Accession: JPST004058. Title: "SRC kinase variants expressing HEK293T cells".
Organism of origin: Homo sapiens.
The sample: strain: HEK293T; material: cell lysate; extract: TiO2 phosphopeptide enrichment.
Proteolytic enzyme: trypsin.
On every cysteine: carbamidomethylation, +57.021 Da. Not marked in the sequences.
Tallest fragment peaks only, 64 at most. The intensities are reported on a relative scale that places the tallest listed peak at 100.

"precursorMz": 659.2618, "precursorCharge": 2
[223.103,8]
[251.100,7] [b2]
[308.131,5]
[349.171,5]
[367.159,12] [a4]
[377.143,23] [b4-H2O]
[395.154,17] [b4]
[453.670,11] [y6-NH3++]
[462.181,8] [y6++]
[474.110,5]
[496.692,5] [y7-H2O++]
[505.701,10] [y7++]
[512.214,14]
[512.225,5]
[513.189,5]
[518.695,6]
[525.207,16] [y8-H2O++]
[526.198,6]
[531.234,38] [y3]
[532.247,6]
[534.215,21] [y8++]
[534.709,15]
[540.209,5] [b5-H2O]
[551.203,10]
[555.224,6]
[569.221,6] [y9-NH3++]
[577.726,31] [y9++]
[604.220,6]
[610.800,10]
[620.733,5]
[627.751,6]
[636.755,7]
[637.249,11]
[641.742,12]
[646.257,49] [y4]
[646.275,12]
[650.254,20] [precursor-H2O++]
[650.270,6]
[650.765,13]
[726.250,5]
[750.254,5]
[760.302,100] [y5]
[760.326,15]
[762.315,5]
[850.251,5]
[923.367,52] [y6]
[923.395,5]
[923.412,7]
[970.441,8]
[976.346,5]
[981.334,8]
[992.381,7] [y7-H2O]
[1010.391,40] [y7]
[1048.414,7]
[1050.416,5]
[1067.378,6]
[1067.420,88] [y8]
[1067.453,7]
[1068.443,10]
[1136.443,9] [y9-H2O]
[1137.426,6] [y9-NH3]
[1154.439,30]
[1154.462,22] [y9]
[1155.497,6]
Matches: {"YSGSYNDY[+79.9663]LR": "99%"}
Modified residues: phosphorylation on Y8 | Monoisotopic mass: 1316.5074 Da | Precursor mass error: +1.2 ppm | Intensity explained: 65% | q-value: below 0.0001 | Protein's organism: Homo sapiens | Precursor neutral mass: 1316.509 Da | Stretches of unproven order: Y8-R10